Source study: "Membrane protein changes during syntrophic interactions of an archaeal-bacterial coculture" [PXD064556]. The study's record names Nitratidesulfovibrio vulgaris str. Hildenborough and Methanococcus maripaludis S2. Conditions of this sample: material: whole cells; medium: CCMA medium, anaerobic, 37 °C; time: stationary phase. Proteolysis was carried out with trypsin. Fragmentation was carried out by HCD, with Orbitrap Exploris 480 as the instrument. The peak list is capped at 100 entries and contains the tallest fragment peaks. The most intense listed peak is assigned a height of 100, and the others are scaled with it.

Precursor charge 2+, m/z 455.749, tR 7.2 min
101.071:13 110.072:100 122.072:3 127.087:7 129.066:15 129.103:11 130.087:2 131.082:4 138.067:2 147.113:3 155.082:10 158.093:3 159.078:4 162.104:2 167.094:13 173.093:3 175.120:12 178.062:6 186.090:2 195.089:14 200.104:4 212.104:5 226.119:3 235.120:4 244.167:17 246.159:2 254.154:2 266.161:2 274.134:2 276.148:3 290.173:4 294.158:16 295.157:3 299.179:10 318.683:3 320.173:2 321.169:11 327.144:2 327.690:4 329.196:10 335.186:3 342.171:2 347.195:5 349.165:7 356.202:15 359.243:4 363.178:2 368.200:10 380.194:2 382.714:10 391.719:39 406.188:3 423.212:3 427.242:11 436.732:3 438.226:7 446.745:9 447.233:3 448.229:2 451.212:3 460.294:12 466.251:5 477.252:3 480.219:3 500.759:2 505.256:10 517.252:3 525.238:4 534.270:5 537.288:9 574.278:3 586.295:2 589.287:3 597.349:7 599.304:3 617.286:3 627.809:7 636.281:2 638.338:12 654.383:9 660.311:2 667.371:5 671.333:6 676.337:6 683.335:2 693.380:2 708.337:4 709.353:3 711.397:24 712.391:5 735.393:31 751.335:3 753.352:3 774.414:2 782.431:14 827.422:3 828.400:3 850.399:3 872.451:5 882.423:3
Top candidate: GAAGGHTLAR [very high]
Mods: none; Chemical formula: C37H63N15O12; Calculated mass: 909.4781 Da; Cleavages seen: 9 of 9; Protein match: Transcriptional regulator, rrf2 protein, putative (DVU_1964, Q72AM8); Position in protein: 60-69; Residues the ladder does not order: none
Fragment annotation:
101.07: a2
110.07: imm H
129.07: b2
158.09: y1-NH3
167.09: internal GH-CO
175.12: y1
186.09: internal AGG
195.09: internal GH
200.10: b3
246.16: y2
290.17: y5-H2O^2
299.18: y5^2
318.68: y6-H2O^2
327.69: y6^2
347.20: y7-H2O^2
356.20: y7^2
359.24: y3
382.71: y8-H2O^2
391.72: y8^2
423.21: a6
427.24: y9^2
446.75: parent-H2O^2
447.23: parent-NH3^2
451.21: b6
460.29: y4
597.35: y5
654.38: y6
693.38: y7-H2O
711.40: y7
782.43: y8